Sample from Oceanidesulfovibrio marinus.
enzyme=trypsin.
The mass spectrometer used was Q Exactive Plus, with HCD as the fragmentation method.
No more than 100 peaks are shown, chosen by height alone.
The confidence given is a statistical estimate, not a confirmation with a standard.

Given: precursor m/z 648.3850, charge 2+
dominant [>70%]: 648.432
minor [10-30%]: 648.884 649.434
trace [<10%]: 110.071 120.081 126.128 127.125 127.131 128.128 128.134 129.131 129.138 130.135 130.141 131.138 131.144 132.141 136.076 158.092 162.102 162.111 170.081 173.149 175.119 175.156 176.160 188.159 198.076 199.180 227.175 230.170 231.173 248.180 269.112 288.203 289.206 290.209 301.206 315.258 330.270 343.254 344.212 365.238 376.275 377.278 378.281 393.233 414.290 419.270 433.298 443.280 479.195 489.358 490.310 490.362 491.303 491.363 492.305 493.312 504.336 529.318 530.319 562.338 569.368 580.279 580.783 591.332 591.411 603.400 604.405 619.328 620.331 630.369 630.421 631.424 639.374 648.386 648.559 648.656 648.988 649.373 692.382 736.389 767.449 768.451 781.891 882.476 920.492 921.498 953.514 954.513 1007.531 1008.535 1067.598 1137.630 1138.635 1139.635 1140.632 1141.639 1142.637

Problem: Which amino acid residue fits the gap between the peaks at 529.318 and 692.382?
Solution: A gap of 163.064 fits tyrosine (Y), residue mass 163.063.

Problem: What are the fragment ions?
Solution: 376.275: y1 +K[+229.1629]; 491.303: y2 +D; 767.449: y4 +YL; 882.476: y5 +D; 953.514: y6 +A; 343.254: b1 +[+229.1629]-L; 414.290: b2 +A; 529.318: b3 +D; 692.382: b4 +Y; 920.492: b6 +LD; 315.258: a1; 639.374: p-H2O++; 648.386: p++; 136.076: Imm-Y; 230.170: whole tag; 126.128: reporter; 127.125: reporter; 127.131: reporter; 128.128: reporter; 128.134: reporter; 129.131: reporter; 129.138: reporter; 130.135: reporter; 130.141: reporter; 131.138: reporter; 131.144: reporter; 132.141: reporter isotope; 231.173: whole tag isotope; 492.305: y2 isotope; 493.312: y2 2nd isotope; 530.319: b3 isotope; 768.451: y4 isotope; 921.498: b6 isotope; 954.513: y6 isotope

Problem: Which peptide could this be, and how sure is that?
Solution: {"[+229.1629]-LADYLDK[+229.1629]": "secure, 99%"}

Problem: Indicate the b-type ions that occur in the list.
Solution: b1, b2, b3, b4 and b6.

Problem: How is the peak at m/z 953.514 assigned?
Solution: The peak at m/z 953.514 comes from y6, that is, the last 6 residues (ADYLDK), charge 1+.

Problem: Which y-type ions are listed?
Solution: y1, y2, y4, y5 and y6.

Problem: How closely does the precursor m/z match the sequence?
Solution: The error is +1.2 ppm relative to the theoretical m/z of 648.3842.